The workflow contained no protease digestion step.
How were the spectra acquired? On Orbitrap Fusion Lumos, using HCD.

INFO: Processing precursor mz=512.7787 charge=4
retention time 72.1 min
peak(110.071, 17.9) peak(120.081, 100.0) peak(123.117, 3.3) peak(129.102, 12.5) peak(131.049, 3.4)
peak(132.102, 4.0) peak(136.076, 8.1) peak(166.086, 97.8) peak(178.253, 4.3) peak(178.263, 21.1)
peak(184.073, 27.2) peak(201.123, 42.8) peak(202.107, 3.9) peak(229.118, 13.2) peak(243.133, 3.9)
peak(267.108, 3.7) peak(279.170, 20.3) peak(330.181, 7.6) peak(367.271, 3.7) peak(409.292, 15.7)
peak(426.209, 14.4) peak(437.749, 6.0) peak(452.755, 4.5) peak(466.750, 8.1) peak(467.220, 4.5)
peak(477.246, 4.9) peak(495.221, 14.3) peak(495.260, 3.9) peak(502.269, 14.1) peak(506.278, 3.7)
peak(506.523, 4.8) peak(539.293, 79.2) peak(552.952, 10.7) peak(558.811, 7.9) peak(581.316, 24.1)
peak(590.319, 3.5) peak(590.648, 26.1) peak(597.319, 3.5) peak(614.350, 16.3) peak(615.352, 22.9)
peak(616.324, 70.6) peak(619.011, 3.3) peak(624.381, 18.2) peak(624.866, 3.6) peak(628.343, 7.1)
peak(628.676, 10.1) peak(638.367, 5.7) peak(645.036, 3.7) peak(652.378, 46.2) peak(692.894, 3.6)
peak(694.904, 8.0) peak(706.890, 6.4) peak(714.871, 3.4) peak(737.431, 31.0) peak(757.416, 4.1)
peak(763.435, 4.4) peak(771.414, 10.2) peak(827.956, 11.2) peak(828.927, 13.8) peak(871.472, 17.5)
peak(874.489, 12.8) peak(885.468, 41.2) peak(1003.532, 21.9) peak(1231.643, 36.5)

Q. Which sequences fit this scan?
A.
- DIEHPRAIALDPRDGILF (firm, 99%)

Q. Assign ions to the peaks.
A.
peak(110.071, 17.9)[imm. H] peak(120.081, 100.0)[imm. F] peak(123.117, 3.3)[unknown] peak(129.102, 12.5)[unknown] peak(131.049, 3.4)[unknown]
peak(132.102, 4.0)[unknown] peak(136.076, 8.1)[unknown] peak(166.086, 97.8)[y1] peak(178.253, 4.3)[unknown] peak(178.263, 21.1)[unknown]
peak(184.073, 27.2)[unknown] peak(201.123, 42.8)[a2] peak(202.107, 3.9)[unknown] peak(229.118, 13.2)[b2] peak(243.133, 3.9)[int IE]
peak(267.108, 3.7)[int EH] peak(279.170, 20.3)[y2] peak(330.181, 7.6)[unknown] peak(367.271, 3.7)[unknown] peak(409.292, 15.7)[unknown]
peak(426.209, 14.4)[int PRDG] peak(437.749, 6.0)[unknown] peak(452.755, 4.5)[unknown] peak(466.750, 8.1)[b8(2+)] peak(467.220, 4.5)[unknown]
peak(477.246, 4.9)[int IEHP] peak(495.221, 14.3)[b4] peak(495.260, 3.9)[unknown] peak(502.269, 14.1)[b9(2+)] peak(506.278, 3.7)[unknown]
peak(506.523, 4.8)[unknown] peak(539.293, 79.2)[int PRDGI] peak(552.952, 10.7)[b15(3+)] peak(558.811, 7.9)[b10(2+)] peak(581.316, 24.1)[unknown]
peak(590.319, 3.5)[unknown] peak(590.648, 26.1)[b16(3+)] peak(597.319, 3.5)[unknown] peak(614.350, 16.3)[unknown] peak(615.352, 22.9)[y11(2+)]
peak(616.324, 70.6)[b11(2+)] peak(619.011, 3.3)[unknown] peak(624.381, 18.2)[unknown] peak(624.866, 3.6)[unknown] peak(628.343, 7.1)[b17(3+)]
peak(628.676, 10.1)[b17(3+) M+1] peak(638.367, 5.7)[unknown] peak(645.036, 3.7)[unknown] peak(652.378, 46.2)[int PRDGIL] peak(692.894, 3.6)[unknown]
peak(694.904, 8.0)[unknown] peak(706.890, 6.4)[unknown] peak(714.871, 3.4)[unknown] peak(737.431, 31.0)[unknown] peak(757.416, 4.1)[unknown]
peak(763.435, 4.4)[unknown] peak(771.414, 10.2)[unknown] peak(827.956, 11.2)[unknown] peak(828.927, 13.8)[b15(2+)] peak(871.472, 17.5)[unknown]
peak(874.489, 12.8)[unknown] peak(885.468, 41.2)[b16(2+)] peak(1003.532, 21.9)[b9] peak(1231.643, 36.5)[b11]

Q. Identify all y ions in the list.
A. y1, y2 and y11.

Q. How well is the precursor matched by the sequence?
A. The expected m/z is 512.7785, making the error +0.3 ppm.

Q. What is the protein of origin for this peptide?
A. Prolow-density lipoprotein receptor-related protein 1 (LRP1, Q07954), residues 1385 to 1402.

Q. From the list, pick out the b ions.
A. b2, b4, b8, b9, b10, b11, b15, b16 and b17.